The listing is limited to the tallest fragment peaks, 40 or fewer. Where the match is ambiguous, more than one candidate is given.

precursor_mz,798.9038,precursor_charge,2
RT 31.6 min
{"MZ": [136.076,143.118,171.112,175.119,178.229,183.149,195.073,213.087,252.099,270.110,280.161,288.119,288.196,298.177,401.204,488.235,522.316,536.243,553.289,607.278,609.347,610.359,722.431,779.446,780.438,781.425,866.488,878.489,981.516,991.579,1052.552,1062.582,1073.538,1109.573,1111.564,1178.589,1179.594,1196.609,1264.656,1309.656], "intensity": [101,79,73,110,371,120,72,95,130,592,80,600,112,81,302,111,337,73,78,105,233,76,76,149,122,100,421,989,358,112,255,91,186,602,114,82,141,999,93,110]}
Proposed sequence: (ac)-TSGLSGADSGLSPHLR - 99%
Elemental formula: C66H109N21O25; Theoretical neutral mass: 1595.7903 Da; Error: +1.7 ppm; Share of listed intensity explained: 62%; Protein: Uncharacterized protein (I4F81_011536, A0ACC3CFV5); Location: 2-17; Measured neutral mass: 1595.793 Da; Order not fixed by the main ion series: T1-G3, P13-L15
Peaks accounted for: 175.12 is y1 | 522.32 is y4 | 609.35 is y5 | 722.43 is y6 | 779.45 is y7 | 866.49 is y8 | 981.52 is y9 | 1052.55 is y10 | 1109.57 is y11 | 1196.61 is y12 | 288.12 is b3 | 401.20 is b4 | 488.24 is b5 | 1178.59 is y12-H2O | 213.09 is b2-H2O | 270.11 is b3-H2O | 143.12 is GL-CO internal | 171.11 is GL internal | 298.18 is LSP internal

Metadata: The sample material stems from Pyropia haitanensis. Experimental condition: material: thalli; treatment: desiccation to 5% relative water content. Digestion protease: trypsin. Instrument and fragmentation method: Orbitrap Fusion Lumos, HCD.